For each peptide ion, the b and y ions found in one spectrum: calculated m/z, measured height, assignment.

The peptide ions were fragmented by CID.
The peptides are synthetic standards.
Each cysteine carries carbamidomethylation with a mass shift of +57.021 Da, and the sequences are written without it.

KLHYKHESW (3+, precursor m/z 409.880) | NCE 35
190.126	1	b3(2+)
205.097	48	y1
242.186	3	b2
271.658	1	b4(2+)
292.129	19	y2
379.245	8	b3
404.235	66	b6(2+)
421.172	2	y3
425.198	18	y6(2+)
468.756	19	b7(2+)
493.728	51	y7(2+)
512.272	85	b8(2+)
542.309	4	b4
550.270	100	y8(2+)
558.231	7	y4
670.404	2	b5
686.326	3	y5
849.389	5	y6
936.505	1	b7

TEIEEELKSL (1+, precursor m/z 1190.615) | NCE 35
344.182	2	b3
347.229	1	y3
460.313	6	y4
473.224	7	b4
589.356	3	y5
602.267	11	b5
718.398	6	y6
731.309	42	b6
844.393	54	b7
847.441	3	y7
960.525	12	y8
972.488	12	b8
1059.520	100	b9
1089.567	1	y9

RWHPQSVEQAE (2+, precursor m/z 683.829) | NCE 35
219.098	3	y2
343.188	10	b2
347.156	3	y3
353.183	1	b5(2+)
396.699	2	b6(2+)
446.233	3	b7(2+)
476.199	4	y4
480.247	74	b3
510.754	9	b8(2+)
574.783	86	b9(2+)
575.267	86	y5
577.299	3	b4
605.778	1	y10(2+)
610.302	100	b10(2+)
662.299	5	y6
705.358	20	b5
790.358	2	y7
792.390	6	b6
887.411	70	y8
891.458	31	b7
1020.501	19	b8
1024.469	9	y9
1148.560	3	b9
1210.549	1	y10
1219.597	1	b10